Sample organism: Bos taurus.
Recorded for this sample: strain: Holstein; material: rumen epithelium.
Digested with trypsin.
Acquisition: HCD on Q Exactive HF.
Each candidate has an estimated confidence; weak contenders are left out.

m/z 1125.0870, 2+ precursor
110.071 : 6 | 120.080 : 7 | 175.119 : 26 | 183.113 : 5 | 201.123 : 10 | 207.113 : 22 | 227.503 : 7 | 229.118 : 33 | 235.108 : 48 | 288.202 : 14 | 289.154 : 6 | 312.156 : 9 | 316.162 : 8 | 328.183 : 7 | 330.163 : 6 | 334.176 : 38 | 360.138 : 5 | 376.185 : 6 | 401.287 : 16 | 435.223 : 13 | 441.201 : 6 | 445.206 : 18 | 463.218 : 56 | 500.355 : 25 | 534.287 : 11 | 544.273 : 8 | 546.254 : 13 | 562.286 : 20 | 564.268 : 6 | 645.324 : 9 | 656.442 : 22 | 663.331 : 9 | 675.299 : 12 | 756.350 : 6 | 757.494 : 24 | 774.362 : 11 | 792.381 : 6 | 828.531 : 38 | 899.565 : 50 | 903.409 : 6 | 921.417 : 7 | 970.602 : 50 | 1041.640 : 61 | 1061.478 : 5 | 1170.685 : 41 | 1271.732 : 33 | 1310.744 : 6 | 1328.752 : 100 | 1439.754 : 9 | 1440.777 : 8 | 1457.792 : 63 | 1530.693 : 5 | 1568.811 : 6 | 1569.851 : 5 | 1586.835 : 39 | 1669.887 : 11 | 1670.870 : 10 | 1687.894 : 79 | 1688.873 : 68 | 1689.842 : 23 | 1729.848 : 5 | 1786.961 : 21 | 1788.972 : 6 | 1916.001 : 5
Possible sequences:
1. SFVEVTEEGTEAAAATGVVIIR - high, 99%
PTMs: none; Molecular formula: C98H161N25O35; Calculated monoisotopic mass: 2248.1587 Da; Matched intensity: 84%; Cleavages seen: 19 of 21
Assigned peaks:
120.080 immonium F
175.119 y1
183.113 internal-VT-H2O
201.123 internal-VT
207.113 a2
229.118 internal-VE
235.108 b2
288.202 y2
312.156 internal-EVT-H2O
316.162 b3-H2O
330.163 internal-EVT
334.176 b3
360.138 internal-TEE
376.185 internal-FVE
401.287 y3
435.223 a4
445.206 b4-H2O
463.218 b4
500.355 y4
544.273 b5-H2O
562.286 b5
645.324 b6-H2O
656.442 y6
663.331 b6
757.494 y7
774.362 b7-H2O
792.381 b7
828.531 y8
899.565 y9
903.409 b8-H2O
921.417 b8
970.602 y10
1041.640 y11
1061.478 b10-H2O
1170.685 y12
1271.732 y13
1310.744 y14-H2O
1328.752 y14
1440.777 y15-NH3
1457.792 y15
1586.835 y16
1669.887 y17-H2O
1670.870 y17-NH3
1687.894 y17
1786.961 y18
1916.001 y19